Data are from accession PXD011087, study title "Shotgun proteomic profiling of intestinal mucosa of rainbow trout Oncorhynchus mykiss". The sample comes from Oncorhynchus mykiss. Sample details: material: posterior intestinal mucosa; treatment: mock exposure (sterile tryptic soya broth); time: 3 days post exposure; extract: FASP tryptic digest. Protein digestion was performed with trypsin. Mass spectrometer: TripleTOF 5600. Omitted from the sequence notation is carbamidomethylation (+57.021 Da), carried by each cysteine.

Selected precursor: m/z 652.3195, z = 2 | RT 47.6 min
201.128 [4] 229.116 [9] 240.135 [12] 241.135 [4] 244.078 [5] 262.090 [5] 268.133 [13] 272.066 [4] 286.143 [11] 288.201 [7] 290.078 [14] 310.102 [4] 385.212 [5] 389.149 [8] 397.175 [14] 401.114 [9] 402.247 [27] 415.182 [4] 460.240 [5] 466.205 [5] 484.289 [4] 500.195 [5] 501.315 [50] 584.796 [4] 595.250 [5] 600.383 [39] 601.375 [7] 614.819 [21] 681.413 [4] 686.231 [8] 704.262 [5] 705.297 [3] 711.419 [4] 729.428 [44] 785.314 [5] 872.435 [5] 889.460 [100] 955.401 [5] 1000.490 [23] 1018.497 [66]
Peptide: EGVECEVVNLR 99%
Monoisotopic mass: 1302.6238 Da; Precursor error: +0.5 ppm; Intensity explained: 77%; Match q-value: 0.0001; Measured neutral mass: 1302.624 Da; Order not shown by the fragments: E1-V3, L10-R11
Assignments: 288.201 y2, 402.247 y3, 501.315 y4, 600.383 y5, 729.428 y6, 889.460 y7, 1018.497 y8, 286.143 b3, 415.182 b4, 704.262 b6, 484.289 y4-NH3, 711.419 y6-H2O, 872.435 y7-NH3, 1000.490 y8-H2O, 268.133 b3-H2O, 397.175 b4-H2O, 785.314 b7-H2O, 290.078 EC internal, 389.149 VEC internal